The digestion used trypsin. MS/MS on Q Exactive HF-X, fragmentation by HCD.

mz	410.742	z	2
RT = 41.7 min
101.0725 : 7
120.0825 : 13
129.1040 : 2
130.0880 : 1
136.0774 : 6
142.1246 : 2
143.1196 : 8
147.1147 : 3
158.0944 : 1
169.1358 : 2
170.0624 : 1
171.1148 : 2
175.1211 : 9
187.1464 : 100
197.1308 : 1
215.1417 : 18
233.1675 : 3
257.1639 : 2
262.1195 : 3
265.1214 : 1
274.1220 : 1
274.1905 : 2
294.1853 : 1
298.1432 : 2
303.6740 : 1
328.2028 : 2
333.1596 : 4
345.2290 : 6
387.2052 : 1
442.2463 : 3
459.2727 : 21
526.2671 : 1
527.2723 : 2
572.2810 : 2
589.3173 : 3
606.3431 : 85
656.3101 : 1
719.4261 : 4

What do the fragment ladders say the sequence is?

From precursor m/z 410.742 and charge 2+, the neutral mass comes to 819.469 Da.

y series, read from the C-terminus, starting from water plus a proton (19.018):
y1 175.1211: +156.1033 = R
y2 274.1905: +99.0694 = V
y3 345.2290: +71.0385 = A
y4 459.2727: +114.0437 = N
y5 606.3431: +147.0704 = F
y6 719.4261: +113.0830 = L/I
MH+ - last y ion: 101.05 = T

Sequence matched: TLFNAVR (theoretical mass 819.460 Da). The mass differences alone cannot distinguish L from I.

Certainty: 0.99
Explained peaks: y1 175.1211, y2 274.1905, y3 345.2290, y4 459.2727, y5 606.3431, y5^2 303.6740, y6 719.4261, b2 215.1417, y1-NH3 158.0944, y2-NH3 257.1639, y3-NH3 328.2028, y4-NH3 442.2463, y5-NH3 589.3173, b2-H2O 197.1308, a2 187.1464, AV-CO internal 143.1196, AV internal 171.1148, FN internal 262.1195, FNA internal 333.1596, immonium F 120.0825